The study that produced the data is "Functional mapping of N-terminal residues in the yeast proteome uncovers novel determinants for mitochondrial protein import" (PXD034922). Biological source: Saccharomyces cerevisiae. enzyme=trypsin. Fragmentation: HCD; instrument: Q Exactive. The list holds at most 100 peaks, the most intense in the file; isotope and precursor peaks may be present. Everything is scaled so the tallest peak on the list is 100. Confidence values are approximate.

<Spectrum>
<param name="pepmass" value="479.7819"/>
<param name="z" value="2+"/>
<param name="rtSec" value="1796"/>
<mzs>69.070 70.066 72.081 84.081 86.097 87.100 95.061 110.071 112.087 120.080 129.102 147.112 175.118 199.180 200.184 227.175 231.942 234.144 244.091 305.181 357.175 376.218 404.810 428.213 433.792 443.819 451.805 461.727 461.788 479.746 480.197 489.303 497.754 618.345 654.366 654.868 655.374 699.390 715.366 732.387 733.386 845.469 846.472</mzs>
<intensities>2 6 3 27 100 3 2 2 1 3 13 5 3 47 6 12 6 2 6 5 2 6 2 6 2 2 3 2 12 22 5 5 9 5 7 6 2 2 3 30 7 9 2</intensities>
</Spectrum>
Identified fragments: 147.112 = y1 +K, 234.144 = y2 +S, 305.181 = y3 +A, 376.218 = y4 +A, 489.303 = y5 +L, 618.345 = y6 +E, 732.387 = y7 +N, 845.469 = y8 +L, 227.175 = b2 +IL, 129.102 = y1-H2O, 715.366 = y7-NH3, 199.180 = a2, 244.091 = int. NE, 357.175 = int. LNE, 428.213 = int. NELA, 84.081 = Imm-K-NH3, 86.097 = Imm-L/I, 87.100 = Imm-L/I isotope, 200.184 = a2 isotope, 733.386 = y7 isotope, 846.472 = y8 isotope
Peptide call: ILNELAASK
Assignment confidence: 99%
Elemental formula: C42H75N11O14
Share of listed intensity explained: 74%
Bond coverage: 8 of 8
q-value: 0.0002
Species: Saccharomyces cerevisiae
Residues whose order the peaks leave open: none